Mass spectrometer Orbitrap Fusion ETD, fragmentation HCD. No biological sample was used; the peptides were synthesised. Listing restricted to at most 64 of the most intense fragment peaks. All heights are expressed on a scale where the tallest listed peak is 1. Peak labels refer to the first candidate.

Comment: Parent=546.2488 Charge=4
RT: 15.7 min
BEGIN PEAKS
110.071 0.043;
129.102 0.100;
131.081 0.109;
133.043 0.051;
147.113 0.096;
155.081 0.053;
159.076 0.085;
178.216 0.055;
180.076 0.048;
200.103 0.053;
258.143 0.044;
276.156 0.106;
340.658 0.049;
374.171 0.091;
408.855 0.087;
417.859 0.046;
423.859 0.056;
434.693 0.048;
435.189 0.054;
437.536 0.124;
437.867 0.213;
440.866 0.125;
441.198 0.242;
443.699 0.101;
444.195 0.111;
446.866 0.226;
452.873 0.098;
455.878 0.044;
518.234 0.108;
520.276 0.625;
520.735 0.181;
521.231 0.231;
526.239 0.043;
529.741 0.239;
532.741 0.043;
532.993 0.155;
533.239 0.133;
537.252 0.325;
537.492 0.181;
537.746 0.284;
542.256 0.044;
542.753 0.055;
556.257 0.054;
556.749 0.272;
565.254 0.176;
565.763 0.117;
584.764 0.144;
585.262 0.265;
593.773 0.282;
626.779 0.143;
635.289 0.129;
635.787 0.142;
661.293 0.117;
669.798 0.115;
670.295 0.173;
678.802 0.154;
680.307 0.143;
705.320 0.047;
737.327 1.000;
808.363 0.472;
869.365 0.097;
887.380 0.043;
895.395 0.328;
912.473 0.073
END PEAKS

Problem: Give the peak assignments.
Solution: imm. H (110.071), y1-18 (129.102), AS-28 internal (131.081), imm. C(cam) (133.043), y1 (147.113), PG internal (155.081), AS internal (159.076), b2 (200.103), y2-18 (258.143), y2 (276.156), y5^2 (340.658), PFE internal (374.171), b9-18^2 (443.699), b9-17^2 (444.195), y10-18^2 (518.234), y4 (520.276), b11-18^2 (520.735), b11-17^2 (521.231), b11^2 (529.741), b12-18^2 (556.257), b12-17^2 (556.749), b12^2 (565.254), b12^2 isotope (565.763), b13-18^2 (584.764), b13-17^2 (585.262), b13^2 (593.773), b14-18^2 (635.289), b14-17^2 (635.787), b15-18^2 (678.802), y5 (680.307), y6 (737.327), y7 (808.363), b9-17 (887.380), y8 (895.395)

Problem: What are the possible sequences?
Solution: QASQHHGASPGAGTSAGC(+57.02)PFEK
How sure: confident
Alternatives: -